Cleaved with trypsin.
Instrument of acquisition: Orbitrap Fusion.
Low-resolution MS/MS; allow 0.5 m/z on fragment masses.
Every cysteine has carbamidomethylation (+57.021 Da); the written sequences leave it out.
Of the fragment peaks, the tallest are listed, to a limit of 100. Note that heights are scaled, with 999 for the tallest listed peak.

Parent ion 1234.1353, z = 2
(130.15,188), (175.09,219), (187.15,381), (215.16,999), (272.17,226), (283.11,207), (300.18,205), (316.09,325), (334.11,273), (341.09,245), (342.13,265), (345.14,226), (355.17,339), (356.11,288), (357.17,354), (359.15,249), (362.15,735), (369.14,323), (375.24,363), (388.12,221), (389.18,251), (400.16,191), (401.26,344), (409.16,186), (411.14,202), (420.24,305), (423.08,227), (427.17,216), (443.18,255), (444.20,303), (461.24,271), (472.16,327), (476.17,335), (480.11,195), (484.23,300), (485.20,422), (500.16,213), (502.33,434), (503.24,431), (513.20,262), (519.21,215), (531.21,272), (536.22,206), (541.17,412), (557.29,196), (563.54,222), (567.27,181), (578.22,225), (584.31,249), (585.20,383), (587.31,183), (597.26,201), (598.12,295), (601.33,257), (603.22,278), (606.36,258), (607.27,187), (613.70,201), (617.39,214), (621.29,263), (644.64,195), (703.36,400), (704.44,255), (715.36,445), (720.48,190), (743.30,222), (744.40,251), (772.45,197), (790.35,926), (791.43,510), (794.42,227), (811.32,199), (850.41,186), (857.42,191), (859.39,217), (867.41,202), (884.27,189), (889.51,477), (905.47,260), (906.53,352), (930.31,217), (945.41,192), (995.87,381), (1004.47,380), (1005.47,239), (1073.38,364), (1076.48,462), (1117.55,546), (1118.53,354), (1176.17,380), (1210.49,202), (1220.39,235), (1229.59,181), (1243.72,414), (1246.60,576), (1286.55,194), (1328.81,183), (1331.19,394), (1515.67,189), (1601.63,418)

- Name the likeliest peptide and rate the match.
  TIFVSATM[Oxidation]GPSIEIDVSSLQDLK
Estimated probability: 99%

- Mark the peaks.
    187.15 a2
  215.16 b2
  334.11 a3
  362.15 b3
  375.24 y3
  443.18 b4-H2O
  461.24 b4
  503.24 y4
  601.33 b6-H2O
  703.36 y6
  720.48 b7
  772.45 y14^2 or y7-H2O
  790.35 y7
  791.43 y7+i
  867.41 b8
  889.51 y8
  1004.47 y9
  1005.47 y9+i
  1117.55 y10
  1118.53 y10+i
  1229.59 y11-NH3
  1246.60 y11

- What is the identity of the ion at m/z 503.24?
  m/z 503.24 corresponds to y4, i.e. the last 4 residues (QDLK), charge 1+.

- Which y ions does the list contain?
  y3, y4, y6, y7, y8, y9, y10 and y11.

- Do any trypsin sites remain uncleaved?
  No missed sites.

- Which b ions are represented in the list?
  b2, b3, b4, b7 and b8.